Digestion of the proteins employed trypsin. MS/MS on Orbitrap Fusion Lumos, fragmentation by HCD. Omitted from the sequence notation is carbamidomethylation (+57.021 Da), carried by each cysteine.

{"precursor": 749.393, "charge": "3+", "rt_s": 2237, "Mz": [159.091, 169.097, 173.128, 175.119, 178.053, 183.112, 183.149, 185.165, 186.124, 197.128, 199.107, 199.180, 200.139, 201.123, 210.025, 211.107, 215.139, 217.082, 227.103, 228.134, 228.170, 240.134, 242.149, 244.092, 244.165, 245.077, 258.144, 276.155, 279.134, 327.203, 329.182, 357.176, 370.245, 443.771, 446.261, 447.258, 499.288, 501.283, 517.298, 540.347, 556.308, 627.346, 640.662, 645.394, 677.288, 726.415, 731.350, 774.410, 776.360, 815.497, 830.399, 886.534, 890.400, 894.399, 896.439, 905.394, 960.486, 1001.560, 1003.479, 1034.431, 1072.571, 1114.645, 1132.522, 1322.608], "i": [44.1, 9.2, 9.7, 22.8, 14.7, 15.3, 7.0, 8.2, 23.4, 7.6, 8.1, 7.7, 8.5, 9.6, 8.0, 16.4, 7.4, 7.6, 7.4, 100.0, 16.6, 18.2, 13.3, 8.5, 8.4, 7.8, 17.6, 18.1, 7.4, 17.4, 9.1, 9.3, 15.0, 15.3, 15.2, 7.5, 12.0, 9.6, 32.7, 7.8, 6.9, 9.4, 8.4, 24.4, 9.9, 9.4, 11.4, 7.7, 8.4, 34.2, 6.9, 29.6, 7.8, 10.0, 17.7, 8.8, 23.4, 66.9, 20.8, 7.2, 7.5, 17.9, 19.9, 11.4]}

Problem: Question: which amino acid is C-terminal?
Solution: Lysine [K].

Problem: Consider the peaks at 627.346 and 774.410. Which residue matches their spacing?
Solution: Observed difference: 147.064. Matching residue: phenylalanine (F). Residue mass: 147.068.

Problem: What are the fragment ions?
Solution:
- y2, 276.155
- y4, 446.261
- y5, 517.298
- y6, 645.394
- y8, 815.497
- y9, 886.534
- y9²⁺, 443.771
- y10, 1001.560
- y10²⁺, 501.283
- y11, 1114.645
- y17²⁺, 896.439
- y18²⁺, 960.486
- y18³⁺, 640.662
- b2, 228.134
- b3, 327.203
- b6, 627.346
- b7, 774.410
- b9, 1003.479
- b10, 1132.522
- y2-H2O, 258.144
- y5-H2O, 499.288
- b2-NH3, 211.107
- a2, 200.139
- internal KG, 186.124
- internal DE-CO, 217.082
- internal VK, 228.170
- internal AGL, 242.149
- internal DAG, 244.092
- internal DE, 245.077
- internal IDAG, 357.176
- internal AGLK, 370.245

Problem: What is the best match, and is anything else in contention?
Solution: {"INVKGDFNDEIDAGLKAGIEK": "very strong, 99%"}